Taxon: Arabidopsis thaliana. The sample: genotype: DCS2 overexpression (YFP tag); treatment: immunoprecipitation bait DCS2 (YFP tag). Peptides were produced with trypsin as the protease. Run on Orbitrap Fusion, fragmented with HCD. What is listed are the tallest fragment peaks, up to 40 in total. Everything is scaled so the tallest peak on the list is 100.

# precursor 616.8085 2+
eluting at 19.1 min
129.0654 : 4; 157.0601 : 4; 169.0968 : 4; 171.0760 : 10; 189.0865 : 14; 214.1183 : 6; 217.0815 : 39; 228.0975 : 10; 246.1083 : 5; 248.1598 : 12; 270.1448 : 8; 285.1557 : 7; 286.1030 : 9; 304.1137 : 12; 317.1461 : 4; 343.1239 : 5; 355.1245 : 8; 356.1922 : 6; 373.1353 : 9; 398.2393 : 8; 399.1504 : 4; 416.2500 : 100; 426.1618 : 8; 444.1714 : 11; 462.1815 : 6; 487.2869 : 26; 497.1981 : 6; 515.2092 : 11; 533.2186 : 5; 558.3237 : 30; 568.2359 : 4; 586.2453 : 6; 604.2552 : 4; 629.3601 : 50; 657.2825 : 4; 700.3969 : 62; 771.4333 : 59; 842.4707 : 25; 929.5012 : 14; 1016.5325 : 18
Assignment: TDSSAAAAAAPATK
Reliability: 99%
Not ruled out: nothing close
PTMs: none | Formula: C50H85N15O21 | Calculated monoisotopic mass: 1231.6044 Da | Intensity explained: 91% | Bonds covered: 10 of 13 | From protein: Photosystem I reaction center subunit II-1, chloroplastic (psaD1, Q9S7H1) | Location: 48-61 | Taxon: Arabidopsis thaliana | Measured neutral mass: 1231.602 Da | Residues whose order the peaks leave open: T1-D2, P11-A12, T13-K14
Annotation: 416.2500: y4, 700.3969: y8, 771.4333: y9, 629.3601: y7, 217.0815: b2, 558.3237: y6, 487.2869: y5, 842.4707: y10, 1016.5325: y12, 929.5012: y11, 189.0865: a2, 248.1598: y2, 304.1137: b3, 444.1714: b5-H2O, 515.2092: b6-H2O, 228.0975: int SSA-H2O, 286.1030: b3-H2O, 373.1353: b4-H2O, 398.2393: y4-H2O, 270.1448: int PAT, 285.1557: int AAAA, 586.2453: b7-H2O, 214.1183: int AAA, 462.1815: b5, 533.2186: b6, 246.1083: int SSA, 169.0968: int AP, 657.2825: b8-H2O, 317.1461: int SSAA, 604.2552: b7